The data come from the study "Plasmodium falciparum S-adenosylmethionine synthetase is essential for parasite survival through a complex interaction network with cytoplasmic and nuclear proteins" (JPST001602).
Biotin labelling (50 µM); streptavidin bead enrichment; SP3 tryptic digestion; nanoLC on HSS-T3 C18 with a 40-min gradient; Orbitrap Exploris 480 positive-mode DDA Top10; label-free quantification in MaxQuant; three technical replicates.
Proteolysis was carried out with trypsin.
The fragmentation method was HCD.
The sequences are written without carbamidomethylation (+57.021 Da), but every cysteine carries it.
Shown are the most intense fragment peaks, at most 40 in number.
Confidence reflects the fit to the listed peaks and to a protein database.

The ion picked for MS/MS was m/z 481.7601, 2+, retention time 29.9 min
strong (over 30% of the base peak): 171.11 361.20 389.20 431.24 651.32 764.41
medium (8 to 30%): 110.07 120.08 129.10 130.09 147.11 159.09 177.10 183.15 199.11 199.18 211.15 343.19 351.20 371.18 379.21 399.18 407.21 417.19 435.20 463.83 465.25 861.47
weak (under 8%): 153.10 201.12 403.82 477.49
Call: TPLWNGFK (prob. 99%)
Mods: none
Monoisotopic mass: 961.5022 Da
Precursor error: +3.6 ppm
Measured neutral mass: 961.506 Da
Stretches of unproven order: G6-F7
Peak identities:
120.08 → immonium F
129.10 → y1-H2O
130.09 → y1-NH3
147.11 → y1
159.09 → immonium W
171.11 → a2
183.15 → internal PL-CO
199.11 → b2
211.15 → internal PL
351.20 → y3
431.24 → y7(2+)
465.25 → y4
651.32 → y5
764.41 → y6
861.47 → y7